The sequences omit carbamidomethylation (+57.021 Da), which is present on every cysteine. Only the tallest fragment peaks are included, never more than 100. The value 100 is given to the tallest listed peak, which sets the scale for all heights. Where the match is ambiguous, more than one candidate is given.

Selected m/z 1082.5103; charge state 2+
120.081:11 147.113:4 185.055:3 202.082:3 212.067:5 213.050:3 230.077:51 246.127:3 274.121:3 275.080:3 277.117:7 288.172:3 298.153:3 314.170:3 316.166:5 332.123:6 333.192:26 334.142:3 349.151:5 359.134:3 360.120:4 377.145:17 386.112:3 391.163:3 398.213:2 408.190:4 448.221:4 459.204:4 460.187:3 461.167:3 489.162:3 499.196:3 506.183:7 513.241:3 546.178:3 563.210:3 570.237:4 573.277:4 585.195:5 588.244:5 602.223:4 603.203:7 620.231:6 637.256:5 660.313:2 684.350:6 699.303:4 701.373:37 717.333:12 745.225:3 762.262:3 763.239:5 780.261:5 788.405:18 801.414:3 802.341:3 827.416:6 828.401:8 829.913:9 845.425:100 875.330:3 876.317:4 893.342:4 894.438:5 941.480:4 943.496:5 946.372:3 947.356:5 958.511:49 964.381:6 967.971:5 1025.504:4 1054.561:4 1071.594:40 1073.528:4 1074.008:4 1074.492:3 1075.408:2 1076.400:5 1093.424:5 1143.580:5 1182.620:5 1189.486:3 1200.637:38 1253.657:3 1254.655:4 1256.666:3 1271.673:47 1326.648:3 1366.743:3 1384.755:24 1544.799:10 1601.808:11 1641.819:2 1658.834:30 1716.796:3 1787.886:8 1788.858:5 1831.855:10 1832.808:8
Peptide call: DNFEGGCLAELIGSPRDWK
Probability correct: 99%
Other contenders: nothing close
PTMs: only the fixed ones | Elemental formula: C94H142N26O31S | Precursor error: +0.3 ppm | Backbone bonds with an ion: 16 of 18
Identified fragments:
120.081 → immonium F
147.113 → y1
202.082 → a2
212.067 → b2-H2O
213.050 → b2-NH3
230.077 → b2
246.127 → internal CL-CO
274.121 → internal CL
275.080 → internal GGC
277.117 → internal FE
314.170 → internal LAE
316.166 → y2-NH3
333.192 → y2
334.142 → internal FEG
349.151 → a3
359.134 → b3-H2O
360.120 → b3-NH3
377.145 → b3
391.163 → internal NFE
398.213 → internal GSPR
448.221 → y3
489.162 → b4-NH3
506.183 → b4
546.178 → b5-NH3
563.210 → b5
602.223 → b6-H2O
603.203 → b6-NH3
620.231 → b6
684.350 → y5-NH3
701.373 → y5
763.239 → b7-NH3
780.261 → b7
788.405 → y6
801.414 → y14²⁺
827.416 → y7-H2O
828.401 → y7-NH3
829.913 → y15²⁺
845.425 → y7
875.330 → b8-H2O
876.317 → b8-NH3
893.342 → b8
894.438 → y16²⁺
941.480 → y8-NH3
946.372 → b9-H2O
947.356 → b9-NH3
958.511 → y8
964.381 → b9
967.971 → y17²⁺
1054.561 → y9-NH3
1071.594 → y9
1075.408 → b10-H2O
1076.400 → b10-NH3
1093.424 → b10
1182.620 → y10-H2O
1189.486 → b11-NH3
1200.637 → y10
1253.657 → y11-H2O
1254.655 → y11-NH3
1271.673 → y11
1366.743 → y12-H2O
1384.755 → y12
1544.799 → y13
1601.808 → y14
1658.834 → y15
1716.796 → b16
1787.886 → y16

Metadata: The sample: run type: standard. Fragmentation was carried out by HCD. Material: synthetic peptides.